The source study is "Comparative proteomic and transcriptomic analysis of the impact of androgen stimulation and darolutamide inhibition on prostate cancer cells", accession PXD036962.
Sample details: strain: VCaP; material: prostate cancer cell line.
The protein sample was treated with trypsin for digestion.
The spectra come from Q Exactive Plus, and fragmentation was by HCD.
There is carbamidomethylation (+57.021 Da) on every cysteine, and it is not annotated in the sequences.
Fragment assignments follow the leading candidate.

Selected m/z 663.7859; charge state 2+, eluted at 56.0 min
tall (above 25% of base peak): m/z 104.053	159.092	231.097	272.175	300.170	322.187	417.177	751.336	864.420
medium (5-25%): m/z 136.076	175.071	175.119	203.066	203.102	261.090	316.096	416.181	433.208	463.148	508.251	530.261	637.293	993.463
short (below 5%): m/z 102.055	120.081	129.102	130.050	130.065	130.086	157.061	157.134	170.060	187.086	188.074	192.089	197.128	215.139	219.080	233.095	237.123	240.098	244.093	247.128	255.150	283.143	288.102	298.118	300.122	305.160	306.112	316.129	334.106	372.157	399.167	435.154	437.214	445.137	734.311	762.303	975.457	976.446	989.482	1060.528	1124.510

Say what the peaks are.
175.119 is y1 +R, 322.187 is y2 +F, 437.214 is y3 +D, 508.251 is y4 +A, 637.293 is y5 +E, 751.336 is y6 +N, 864.420 is y7 +I, 993.463 is y8 +E, 1124.510 is y9 +M, 203.066 is b2 +DS, 334.106 is b3 +M, 463.148 is b4 +E, 305.160 is y2-NH3, 734.311 is y6-NH3, 975.457 is y8-H2O, 316.096 is b3-H2O, 445.137 is b4-H2O, 175.071 is a2, 306.112 is a3, 435.154 is a4, 102.055 is immonium E, 104.053 is immonium M, 120.081 is immonium F

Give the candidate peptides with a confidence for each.
DSMEINEADFR (confidence 99%)

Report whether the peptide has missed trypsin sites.
None present.